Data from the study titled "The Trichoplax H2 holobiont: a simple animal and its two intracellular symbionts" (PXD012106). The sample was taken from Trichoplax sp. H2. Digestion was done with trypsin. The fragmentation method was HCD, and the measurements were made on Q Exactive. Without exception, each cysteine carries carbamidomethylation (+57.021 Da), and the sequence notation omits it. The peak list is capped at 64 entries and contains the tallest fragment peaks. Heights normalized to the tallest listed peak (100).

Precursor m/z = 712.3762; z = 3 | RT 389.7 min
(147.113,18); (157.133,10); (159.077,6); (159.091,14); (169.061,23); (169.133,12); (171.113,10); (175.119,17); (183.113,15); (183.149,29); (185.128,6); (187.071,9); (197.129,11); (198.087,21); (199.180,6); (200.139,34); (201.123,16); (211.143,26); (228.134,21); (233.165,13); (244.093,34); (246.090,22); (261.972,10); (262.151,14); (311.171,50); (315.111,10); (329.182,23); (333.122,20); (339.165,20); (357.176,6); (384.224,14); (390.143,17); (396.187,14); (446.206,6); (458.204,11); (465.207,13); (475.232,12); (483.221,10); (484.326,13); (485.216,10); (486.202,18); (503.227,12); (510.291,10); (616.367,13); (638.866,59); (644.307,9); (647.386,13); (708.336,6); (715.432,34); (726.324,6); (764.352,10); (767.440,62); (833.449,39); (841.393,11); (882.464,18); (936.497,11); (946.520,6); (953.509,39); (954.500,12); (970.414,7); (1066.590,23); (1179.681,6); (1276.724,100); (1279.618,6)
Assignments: 147.113 -> y1 | 767.440 -> y7 | 384.224 -> y7++ | 882.464 -> y8 | 953.509 -> y9 | 1066.590 -> y10 | 1179.681 -> y11 | 1276.724 -> y12 | 638.866 -> y12++ | 946.520 -> y18++ | 187.071 -> b2 | 244.093 -> b3 | 357.176 -> b4 | 200.139 -> y2-H2O | 201.123 -> y2-NH3 | 169.061 -> b2-H2O | 339.165 -> b4-H2O | 396.187 -> b5-H2O | 483.221 -> b6-H2O | 841.393 -> b9-H2O | 159.077 -> a2 | 329.182 -> a4 | 157.133 -> internal-LA-CO | 171.113 -> internal-GL | 183.149 -> internal-IP-CO | 185.128 -> internal-LA | 211.143 -> internal-IP | 228.134 -> internal-NI | 246.090 -> internal-MN | 315.111 -> internal-SMN-H2O | 333.122 -> internal-SMN | 390.143 -> internal-GSMN | 446.206 -> internal-SMNI | 510.291 -> internal-PILAD
First choice: EGGLGSMNIPILADPTHTLAK
P(correct): 99%
Chemical formula: C93H155N25O30S
Calculated mass: 2134.1092 Da
Share of listed intensity explained: 63%
Cleavages seen: 10 of 20
From protein: thioredoxin-dependent peroxiredoxin (TRIADDRAFT_27372, B3S1P8)
Protein positions: 91-111
Measured neutral mass: 2134.107 Da
Stretches of unproven order: E1-G2, G5-I9, P15-A20